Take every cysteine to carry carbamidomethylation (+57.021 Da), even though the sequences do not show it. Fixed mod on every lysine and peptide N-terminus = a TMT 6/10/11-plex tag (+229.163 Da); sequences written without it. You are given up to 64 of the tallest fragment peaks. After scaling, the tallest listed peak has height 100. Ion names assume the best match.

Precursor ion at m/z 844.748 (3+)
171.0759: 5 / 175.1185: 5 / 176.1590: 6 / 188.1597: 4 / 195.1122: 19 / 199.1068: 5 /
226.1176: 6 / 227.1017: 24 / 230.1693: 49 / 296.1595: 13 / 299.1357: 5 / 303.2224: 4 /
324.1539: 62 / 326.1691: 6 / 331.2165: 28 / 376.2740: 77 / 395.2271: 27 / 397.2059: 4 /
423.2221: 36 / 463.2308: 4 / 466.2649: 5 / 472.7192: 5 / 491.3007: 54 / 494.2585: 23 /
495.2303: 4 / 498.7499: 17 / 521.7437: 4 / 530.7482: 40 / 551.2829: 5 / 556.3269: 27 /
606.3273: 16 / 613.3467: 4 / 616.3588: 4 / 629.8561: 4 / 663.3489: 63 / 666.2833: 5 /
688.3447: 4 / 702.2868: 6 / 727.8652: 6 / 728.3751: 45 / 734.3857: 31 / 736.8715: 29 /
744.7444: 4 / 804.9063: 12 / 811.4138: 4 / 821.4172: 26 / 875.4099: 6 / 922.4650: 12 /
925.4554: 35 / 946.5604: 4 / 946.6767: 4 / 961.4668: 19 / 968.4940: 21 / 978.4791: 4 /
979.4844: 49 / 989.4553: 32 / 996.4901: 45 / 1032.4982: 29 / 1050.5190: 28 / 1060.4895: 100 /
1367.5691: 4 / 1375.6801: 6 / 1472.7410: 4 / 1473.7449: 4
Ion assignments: {"y1": 376.2740, "y2": 491.3007, "y3": 606.3273, "y4": 663.3489, "y5": 734.3857, "y6": 821.4172, "y7": 922.4650, "y8": 979.4844, "y9": 1050.5190, "y12": 1375.6801, "y12 2+": 688.3447, "y13": 1472.7410, "y13 2+": 736.8715, "b1": 331.2165, "b3": 556.3269, "b4": 613.3467, "b5": 728.3751, "b6": 875.4099, "b7": 989.4553, "b8": 1060.4895, "y8-H2O": 961.4668, "y13-H2O 2+": 727.8652, "b6-CH4SO": 811.4138, "b7-CH4SO": 925.4554, "b8-CH4SO": 996.4901, "a1": 303.2224, "a8": 1032.4982, "int(PP)": 195.1122, "int(PE-CO)": 199.1068, "int(PQ)": 226.1176, "int(PE)": 227.1017, "int(PPE)": 324.1539, "int(PEV)": 326.1691, "int(PEVA)": 397.2059, "int(PPEV)": 423.2221, "int(PPEVA)": 494.2585, "int(PPEVAG)": 551.2829, "intact tag": 230.1693, "y13 M+1": 1473.7449}
Best match: TPQGDM[Oxidation]NAPPEVAGTSAGDDK, very strong, 99%
Modifications: oxidation on M6; Molecular formula: C99[13C]8H172N26[15N]2O40S; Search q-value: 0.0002; Protein: non-specific serine/threonine protein kinase (CHLRE_05g232750v5, Q6UPR2); Protein's organism: Chlamydomonas reinhardtii

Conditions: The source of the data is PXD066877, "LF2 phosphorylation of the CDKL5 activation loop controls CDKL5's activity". The sample originates from Chlamydomonas reinhardtii. Experimental condition: method: TMT 6-plex, Q Exactive Plus. The peptides result from digestion with trypsin. Fragmentation type: HCD.